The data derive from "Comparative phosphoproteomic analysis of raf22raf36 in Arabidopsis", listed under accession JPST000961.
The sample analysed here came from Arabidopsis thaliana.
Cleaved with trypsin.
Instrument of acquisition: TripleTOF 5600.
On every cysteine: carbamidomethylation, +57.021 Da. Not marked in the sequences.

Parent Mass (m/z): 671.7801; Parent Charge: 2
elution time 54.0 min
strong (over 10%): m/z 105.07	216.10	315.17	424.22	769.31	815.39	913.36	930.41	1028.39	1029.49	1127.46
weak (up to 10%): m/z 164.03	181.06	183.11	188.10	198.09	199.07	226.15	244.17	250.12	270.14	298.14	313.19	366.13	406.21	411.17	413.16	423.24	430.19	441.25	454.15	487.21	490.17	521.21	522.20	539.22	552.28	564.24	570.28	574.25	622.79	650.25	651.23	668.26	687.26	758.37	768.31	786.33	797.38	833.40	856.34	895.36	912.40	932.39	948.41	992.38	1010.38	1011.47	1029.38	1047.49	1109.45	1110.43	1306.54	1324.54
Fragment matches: 244.17 = y2 +PK, 411.17 = y3 +S(+79.97), 539.22 = y4 +Q, 668.26 = y5 +E, 769.31 = y6 +T, 856.34 = y7 +S, 913.36 = y8 +G, 1028.39 = y9 +D, 1127.46 = y10 +V, 564.24 = y10++, 216.10 = b2 +SQ, 315.17 = b3 +V, 430.19 = b4 +D, 487.21 = b5 +G, 574.25 = b6 +S, 932.39 = b9 +TEQ, 313.19 = y3-H3PO4, 441.25 = y4-H3PO4, 521.21 = y4-H2O, 522.20 = y4-NH3, 570.28 = y5-H3PO4, 650.25 = y5-H2O, 651.23 = y5-NH3, 758.37 = y7-H3PO4, 815.39 = y8-H3PO4, 895.36 = y8-H2O, 930.41 = y9-H3PO4, 1010.38 = y9-H2O, 1029.49 = y10-H3PO4, 1109.45 = y10-H2O, 1110.43 = y10-NH3, 198.09 = b2-H2O, 199.07 = b2-NH3, 298.14 = b3-NH3, 413.16 = b4-NH3, 786.33 = b8-H2O, 188.10 = a2, 622.79 = prec-H3PO4++
Ranking:
- SQVDGSTEQS(+79.97)PK 0.99
Calculated mass: 1341.5450 Da
Share of listed intensity explained: 85%
Cleavages seen: 9 of 11
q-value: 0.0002